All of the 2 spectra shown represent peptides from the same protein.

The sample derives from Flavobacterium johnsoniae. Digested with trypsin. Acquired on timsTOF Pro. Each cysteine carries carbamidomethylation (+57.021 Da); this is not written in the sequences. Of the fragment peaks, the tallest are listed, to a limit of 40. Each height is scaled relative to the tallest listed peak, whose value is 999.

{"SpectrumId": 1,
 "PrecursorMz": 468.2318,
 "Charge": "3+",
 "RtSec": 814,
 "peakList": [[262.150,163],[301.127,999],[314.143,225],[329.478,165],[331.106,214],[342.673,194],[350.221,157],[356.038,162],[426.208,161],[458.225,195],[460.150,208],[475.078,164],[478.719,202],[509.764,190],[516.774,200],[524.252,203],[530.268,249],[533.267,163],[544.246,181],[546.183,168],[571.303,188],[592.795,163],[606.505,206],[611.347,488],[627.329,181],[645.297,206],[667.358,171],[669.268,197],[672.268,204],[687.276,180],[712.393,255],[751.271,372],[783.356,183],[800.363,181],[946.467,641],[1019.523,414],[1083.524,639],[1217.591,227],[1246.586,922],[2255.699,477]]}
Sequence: GVYHSM(ox)TDVIHK (near certain)
Identified fragments:
m/z 533.267: y9-H2O++
m/z 544.246: b5
m/z 611.347: y5
m/z 712.393: y6
m/z 946.467: y8
m/z 1019.523: y9-CH4SO
m/z 1083.524: y9
m/z 1246.586: y10

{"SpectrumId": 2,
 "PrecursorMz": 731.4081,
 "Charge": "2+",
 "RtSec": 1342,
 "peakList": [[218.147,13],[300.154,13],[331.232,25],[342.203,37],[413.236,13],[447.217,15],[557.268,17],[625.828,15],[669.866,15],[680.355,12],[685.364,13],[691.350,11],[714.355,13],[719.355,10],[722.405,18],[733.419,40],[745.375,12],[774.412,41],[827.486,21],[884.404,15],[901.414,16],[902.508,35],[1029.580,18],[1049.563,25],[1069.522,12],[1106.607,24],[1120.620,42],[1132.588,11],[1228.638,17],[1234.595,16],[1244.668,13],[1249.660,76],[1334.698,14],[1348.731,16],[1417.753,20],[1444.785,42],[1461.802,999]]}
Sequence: LVEAFKNNNTIAK (near certain)
Identified fragments:
m/z 218.147: y2
m/z 300.154: int(VEA)
m/z 331.232: y3
m/z 342.203: b3
m/z 413.236: b4
m/z 722.405: parent-H2O++
m/z 774.412: y7
m/z 902.508: y8
m/z 1049.563: y9
m/z 1120.620: y10
m/z 1244.668: b11
m/z 1249.660: y11
m/z 1348.731: y12
m/z 1461.802: parent

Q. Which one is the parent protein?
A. Aconitase (SAMN05444388_11335, A0A1M5U7Q9).

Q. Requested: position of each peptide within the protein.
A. LVEAFKNNNTIAK (138-150), GVYHSMTDVIHK (506-517).

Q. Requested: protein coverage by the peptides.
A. They account for 25 of the protein's 923 residues (3%).